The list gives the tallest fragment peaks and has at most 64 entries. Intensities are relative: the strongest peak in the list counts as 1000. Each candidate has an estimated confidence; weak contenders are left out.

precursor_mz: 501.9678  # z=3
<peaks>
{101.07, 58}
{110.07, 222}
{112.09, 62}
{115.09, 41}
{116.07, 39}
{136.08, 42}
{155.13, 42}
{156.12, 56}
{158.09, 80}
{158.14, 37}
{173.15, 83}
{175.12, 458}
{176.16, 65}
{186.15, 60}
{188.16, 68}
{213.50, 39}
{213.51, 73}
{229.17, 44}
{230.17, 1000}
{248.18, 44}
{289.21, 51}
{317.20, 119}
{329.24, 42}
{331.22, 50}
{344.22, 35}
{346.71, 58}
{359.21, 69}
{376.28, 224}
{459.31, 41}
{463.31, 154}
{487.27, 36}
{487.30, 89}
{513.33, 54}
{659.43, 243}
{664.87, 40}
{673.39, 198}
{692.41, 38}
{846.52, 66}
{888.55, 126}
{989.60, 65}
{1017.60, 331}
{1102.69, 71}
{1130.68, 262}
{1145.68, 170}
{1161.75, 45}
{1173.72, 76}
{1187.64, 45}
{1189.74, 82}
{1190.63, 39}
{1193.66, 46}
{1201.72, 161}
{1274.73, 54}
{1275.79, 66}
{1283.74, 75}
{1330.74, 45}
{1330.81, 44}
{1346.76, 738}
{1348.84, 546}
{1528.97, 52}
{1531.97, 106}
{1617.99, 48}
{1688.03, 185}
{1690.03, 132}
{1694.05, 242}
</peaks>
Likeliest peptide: [TMT6plex]-ETAK[TMT6plex]ELAQR - almost certain, 99%
Modified residues: a TMT 6/10/11-plex tag on the N-terminus and a TMT 6/10/11-plex tag on K4 | Monoisotopic mass: 1502.8822 Da | Protein's organism: Homo sapiens | Precursor neutral mass: 1502.882 Da
Peak annotations: {"y1 +R": 175.12, "y4 +LAQ": 487.30, "y8": 1145.68, "b1 +[TMT6plex]-E": 359.21, "b4 +TAK[TMT6plex]": 888.55, "b5 +E": 1017.60, "b6 +L": 1130.68, "b7 +A": 1201.72, "y1-NH3": 158.09, "a1": 331.22, "a5": 989.60, "a6": 1102.69, "a7": 1173.72, "imm. Q": 101.07, "imm. R-NH3": 112.09, "whole tag": 230.17}

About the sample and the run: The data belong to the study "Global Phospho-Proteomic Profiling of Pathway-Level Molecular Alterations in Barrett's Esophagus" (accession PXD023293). The origin of the sample is Homo sapiens. Experimental condition: material: esophageal biopsy; multiplexed: Barrett's esophagus, paired adjacent normal and non-Barrett's control biopsies. The proteins had been digested by trypsin. Instrument for these spectra: Q Exactive HF-X. Processing: isotope clusters collapsed and converted to charge 1; other peaks left as measured.